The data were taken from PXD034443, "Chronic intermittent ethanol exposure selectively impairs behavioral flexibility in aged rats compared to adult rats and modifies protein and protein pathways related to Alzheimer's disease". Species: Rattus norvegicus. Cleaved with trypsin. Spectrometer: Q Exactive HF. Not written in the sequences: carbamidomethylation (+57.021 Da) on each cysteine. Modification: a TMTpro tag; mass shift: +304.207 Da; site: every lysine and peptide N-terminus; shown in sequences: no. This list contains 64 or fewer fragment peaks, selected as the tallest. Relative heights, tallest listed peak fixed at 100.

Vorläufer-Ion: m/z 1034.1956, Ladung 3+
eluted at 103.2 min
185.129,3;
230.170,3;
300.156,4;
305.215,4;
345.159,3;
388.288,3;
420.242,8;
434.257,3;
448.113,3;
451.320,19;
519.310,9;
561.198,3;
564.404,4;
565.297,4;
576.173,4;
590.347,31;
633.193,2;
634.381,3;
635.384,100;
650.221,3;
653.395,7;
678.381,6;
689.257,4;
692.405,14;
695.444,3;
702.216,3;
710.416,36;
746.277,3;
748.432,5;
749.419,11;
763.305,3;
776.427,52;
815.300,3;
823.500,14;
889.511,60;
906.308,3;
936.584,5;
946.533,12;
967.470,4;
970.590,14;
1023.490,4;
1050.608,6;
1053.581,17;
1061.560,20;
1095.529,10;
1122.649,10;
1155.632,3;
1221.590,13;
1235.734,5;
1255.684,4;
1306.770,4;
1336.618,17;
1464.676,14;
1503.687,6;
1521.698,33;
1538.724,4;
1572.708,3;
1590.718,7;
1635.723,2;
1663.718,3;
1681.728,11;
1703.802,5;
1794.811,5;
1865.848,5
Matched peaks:
* 451.32 = y1 +K
* 653.40 = y2 +W(ox)
* 710.42 = y3 +G
* 823.50 = y4 +L
* 936.58 = y5 +L
* 1122.65 = y7 +AD
* 1235.73 = y8 +L
* 1306.77 = y9 +A
* 420.24 = b1 +D
* 519.31 = b2 +V
* 590.35 = b3 +A
* 776.43 = b4 +W
* 889.51 = b5 +L
* 946.53 = b6 +G
* 1061.56 = b7 +D
* 1221.59 = b8 +C
* 1336.62 = b9 +D
* 1464.68 = b10 +Q
* 1521.70 = b11 +G
* 1681.73 = b12 +C
* 1794.81 = b13 +L
* 1865.85 = b14 +A
* 635.38 = y2-18
* 692.41 = y3-18
* 1503.69 = b11-18
* 1663.72 = b12-18
* 748.43 = a4
* 185.13 = int LA
* 300.16 = int LAD
* 345.16 = int CLA
* 448.11 = int GDCD
* 305.22 = tag ion
Matches:
#1 DVAWLGDCDQGCLALADLLGW(ox)K: 0.90
Monoisotopic mass: 3099.5655 Da
Mass error: -0.2 ppm
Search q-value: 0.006
Neutral mass: 3099.565 Da
Order taken from the database: A16-D17